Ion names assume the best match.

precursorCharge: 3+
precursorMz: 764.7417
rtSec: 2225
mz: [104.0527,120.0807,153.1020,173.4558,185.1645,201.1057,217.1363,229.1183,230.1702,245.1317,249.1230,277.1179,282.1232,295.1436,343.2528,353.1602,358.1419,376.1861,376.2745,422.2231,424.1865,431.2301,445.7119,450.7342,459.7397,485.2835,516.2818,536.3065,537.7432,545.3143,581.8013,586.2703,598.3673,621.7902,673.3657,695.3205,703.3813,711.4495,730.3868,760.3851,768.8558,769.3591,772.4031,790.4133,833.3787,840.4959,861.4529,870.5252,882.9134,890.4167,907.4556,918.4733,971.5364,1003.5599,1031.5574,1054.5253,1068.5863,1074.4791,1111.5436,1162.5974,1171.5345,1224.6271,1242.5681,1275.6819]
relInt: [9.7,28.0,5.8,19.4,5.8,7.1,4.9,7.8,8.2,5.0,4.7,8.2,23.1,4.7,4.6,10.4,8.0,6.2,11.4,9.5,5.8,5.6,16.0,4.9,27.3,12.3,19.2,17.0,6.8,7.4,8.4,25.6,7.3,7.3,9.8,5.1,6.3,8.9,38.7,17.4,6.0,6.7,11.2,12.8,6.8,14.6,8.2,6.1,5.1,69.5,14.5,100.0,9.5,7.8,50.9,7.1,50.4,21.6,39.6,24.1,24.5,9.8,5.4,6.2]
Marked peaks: immonium M 104.0527 | immonium F 120.0807 | whole tag 230.1702 | int. PME 358.1419 | int. EFF 424.1865 | y4 485.2835 | y5 598.3673 | y6 711.4495 | b4 760.3851 | y7 840.4959 | b5 907.4556 | y8 971.5364 | b6 1054.5253 | y9 1068.5863 | b7 1111.5436 | b8 1224.6271
Interpretation: [+229.1629]-QLC[+57.0215]EFFGIPMEILPNVR (98%)
PTMs: a TMT 6/10/11-plex tag on the N-terminus and carbamidomethylation on C3
Elemental formula: C102[13C]4H167N24[15N]O27S2
Matched intensity: 26%
Backbone bonds with an ion: 10 of 16

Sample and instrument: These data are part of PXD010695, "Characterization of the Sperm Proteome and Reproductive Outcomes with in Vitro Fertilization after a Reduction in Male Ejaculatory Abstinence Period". This sample is of Homo sapiens origin. Sample conditions: material: sperm from semen; clinical group: normal. enzyme=trypsin. Which instrument and fragmentation? Orbitrap Fusion and HCD.